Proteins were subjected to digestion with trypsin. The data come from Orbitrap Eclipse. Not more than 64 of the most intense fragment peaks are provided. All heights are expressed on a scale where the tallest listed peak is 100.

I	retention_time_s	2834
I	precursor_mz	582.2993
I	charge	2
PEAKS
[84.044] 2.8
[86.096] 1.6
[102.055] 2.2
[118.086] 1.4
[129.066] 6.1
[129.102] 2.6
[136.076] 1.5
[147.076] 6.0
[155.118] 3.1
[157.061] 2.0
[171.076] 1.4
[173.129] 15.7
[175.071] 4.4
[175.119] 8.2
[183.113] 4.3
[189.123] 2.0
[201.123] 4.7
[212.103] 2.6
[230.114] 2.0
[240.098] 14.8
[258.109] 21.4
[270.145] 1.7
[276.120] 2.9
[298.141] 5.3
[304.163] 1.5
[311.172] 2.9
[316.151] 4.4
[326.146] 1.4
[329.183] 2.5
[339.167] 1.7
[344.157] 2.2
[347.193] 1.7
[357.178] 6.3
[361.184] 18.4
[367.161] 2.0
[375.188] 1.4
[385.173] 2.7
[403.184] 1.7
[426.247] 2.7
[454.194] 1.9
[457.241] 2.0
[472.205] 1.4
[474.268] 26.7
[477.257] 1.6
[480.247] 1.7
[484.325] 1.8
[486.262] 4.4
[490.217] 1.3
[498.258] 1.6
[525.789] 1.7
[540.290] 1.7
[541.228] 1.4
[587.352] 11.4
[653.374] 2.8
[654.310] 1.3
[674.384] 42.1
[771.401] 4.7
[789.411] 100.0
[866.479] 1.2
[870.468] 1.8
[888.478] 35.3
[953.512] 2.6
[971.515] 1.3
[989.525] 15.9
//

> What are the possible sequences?
SSTVN[Deamidated]SIIGER
Confidence: firm, 99%
Not ruled out: n/a

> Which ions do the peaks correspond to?
789.411 (y7), 674.384 (y6), 888.478 (y8), 474.268 (y4), 258.109 (b3-H2O), 361.184 (y3), 989.525 (y9), 173.129 (internal TV-CO), 587.352 (y5), 175.119 (y1), 357.178 (b4-H2O), 147.076 (a2), 298.141 (internal TVN[Deamidated]-H2O), 201.123 (internal TV), 771.401 (y7-H2O), 175.071 (b2), 486.262 (y9-H2O 2+), 316.151 (internal TVN[Deamidated]), 183.113 (internal TV-H2O), 276.120 (b3), 84.044 (immonium E-H2O), 329.183 (y6-NH3 2+), 102.055 (immonium E), 344.157 (y3-NH3), 157.061 (b2-H2O), 457.241 (y4-NH3), 870.468 (y8-H2O), 347.193 (a4), 403.184 (internal STVN[Deamidated]), 86.096 (immonium L/I), 304.163 (y2), 375.188 (b4), 472.205 (b5-H2O), 490.217 (b5), 971.515 (y9-H2O)

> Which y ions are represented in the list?
y1, y2, y3, y4, y5, y6, y7, y8 and y9.

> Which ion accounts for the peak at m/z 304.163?
m/z: 304.163 | Ion: y2 | Description: the last 2 residues (ER), charge 1+